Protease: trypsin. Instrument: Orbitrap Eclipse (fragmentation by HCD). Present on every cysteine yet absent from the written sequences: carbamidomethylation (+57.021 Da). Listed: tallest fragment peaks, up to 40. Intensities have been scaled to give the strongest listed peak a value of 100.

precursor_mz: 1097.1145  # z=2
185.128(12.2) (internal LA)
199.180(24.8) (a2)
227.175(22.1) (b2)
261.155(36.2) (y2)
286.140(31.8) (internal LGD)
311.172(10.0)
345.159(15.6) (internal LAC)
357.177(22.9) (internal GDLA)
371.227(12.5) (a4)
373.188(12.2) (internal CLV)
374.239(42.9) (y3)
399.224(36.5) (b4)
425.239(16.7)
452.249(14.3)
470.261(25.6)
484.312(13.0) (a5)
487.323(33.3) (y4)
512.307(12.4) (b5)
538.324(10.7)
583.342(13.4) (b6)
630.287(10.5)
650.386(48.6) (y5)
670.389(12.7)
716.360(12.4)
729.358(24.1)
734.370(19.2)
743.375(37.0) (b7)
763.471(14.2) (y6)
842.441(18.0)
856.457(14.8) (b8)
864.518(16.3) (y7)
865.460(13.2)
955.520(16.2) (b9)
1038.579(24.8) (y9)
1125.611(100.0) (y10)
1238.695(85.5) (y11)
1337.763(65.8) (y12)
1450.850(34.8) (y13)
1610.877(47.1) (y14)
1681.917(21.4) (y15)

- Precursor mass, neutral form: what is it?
  The expression (m/z − 1.00728) × 2 evaluates to 2192.214 Da.

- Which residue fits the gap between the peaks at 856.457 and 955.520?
  That is a gap of 99.063, so it matches valine (V) (residue mass 99.068).

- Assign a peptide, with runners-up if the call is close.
  LLGDLACLVLSSSTIYILNK
Confidence: 99%
Competing matches: -

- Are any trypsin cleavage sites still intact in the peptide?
  Zero.

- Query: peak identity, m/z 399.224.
  The peak at m/z 399.224 comes from b4, that is, the first 4 residues (LLGD), charge 1+.

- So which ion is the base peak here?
  m/z 1125.611 is identified as y10, representing the last 10 residues (SSSTIYILNK), charge 1+.

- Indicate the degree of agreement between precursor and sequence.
  Taking 1097.1136 as the calculated m/z, the error equals +0.8 ppm.